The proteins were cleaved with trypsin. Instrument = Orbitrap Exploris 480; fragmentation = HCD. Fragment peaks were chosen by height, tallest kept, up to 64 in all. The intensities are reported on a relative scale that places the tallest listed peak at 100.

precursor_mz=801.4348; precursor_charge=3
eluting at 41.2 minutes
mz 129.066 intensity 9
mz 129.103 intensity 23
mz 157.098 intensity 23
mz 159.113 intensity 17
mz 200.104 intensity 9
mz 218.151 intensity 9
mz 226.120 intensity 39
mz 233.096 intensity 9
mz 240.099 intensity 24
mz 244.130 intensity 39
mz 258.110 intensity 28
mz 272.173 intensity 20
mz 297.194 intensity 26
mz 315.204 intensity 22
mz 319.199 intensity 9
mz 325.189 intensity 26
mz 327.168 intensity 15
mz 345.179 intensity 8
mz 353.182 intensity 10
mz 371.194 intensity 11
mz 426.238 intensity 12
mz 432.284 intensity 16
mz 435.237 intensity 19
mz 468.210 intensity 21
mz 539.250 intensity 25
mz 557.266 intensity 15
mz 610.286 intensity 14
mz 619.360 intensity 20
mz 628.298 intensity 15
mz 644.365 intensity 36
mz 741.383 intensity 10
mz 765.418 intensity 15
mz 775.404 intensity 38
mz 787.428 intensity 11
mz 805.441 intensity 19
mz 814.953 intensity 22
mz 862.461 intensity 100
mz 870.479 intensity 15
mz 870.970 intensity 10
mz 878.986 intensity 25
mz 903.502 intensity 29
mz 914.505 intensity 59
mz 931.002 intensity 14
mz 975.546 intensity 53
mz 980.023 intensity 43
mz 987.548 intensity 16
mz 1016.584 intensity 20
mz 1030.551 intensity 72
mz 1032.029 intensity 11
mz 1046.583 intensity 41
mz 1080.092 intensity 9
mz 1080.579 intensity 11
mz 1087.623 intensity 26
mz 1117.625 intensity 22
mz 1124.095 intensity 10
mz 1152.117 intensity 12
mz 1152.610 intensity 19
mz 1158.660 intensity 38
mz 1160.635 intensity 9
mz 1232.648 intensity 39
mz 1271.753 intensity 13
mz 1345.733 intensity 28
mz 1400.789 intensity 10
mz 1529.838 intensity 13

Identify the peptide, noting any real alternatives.
VGSVTMAQVEEIAALKMPDLTAK (0.99)

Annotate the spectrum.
{"129.103": "a2", "157.098": "b2", "200.104": "internal-AQ", "218.151": "y2", "226.120": "b3-H2O", "233.096": "internal-TM", "244.130": "b3", "319.199": "y3", "325.189": "b4-H2O", "345.179": "internal-GSVT", "426.238": "b5-H2O", "432.284": "y4", "644.365": "y6", "765.418": "y14++", "775.404": "y7", "805.441": "b16-H2O++", "814.953": "y15++", "870.479": "y16-NH3++", "878.986": "y16++", "903.502": "y8", "914.505": "y17++", "980.023": "y18++", "1016.584": "y9", "1030.551": "y19++", "1080.092": "y20++", "1087.623": "y10", "1152.117": "y22++", "1152.610": "y22++ M+1", "1158.660": "y11", "1271.753": "y12", "1400.789": "y13", "1529.838": "y14"}
Probable co-eluting peptide: EQLDAAIGWALYPR, charge 2, m/z 801.92; its peaks: b2 258.110, y2 272.173, b3 371.194, y3 435.237, y5 619.360, b6 628.298, b7 741.383, y7 862.461, y8 975.546, y9 1046.583, y10 1117.625, y11 1232.648, y12 1345.733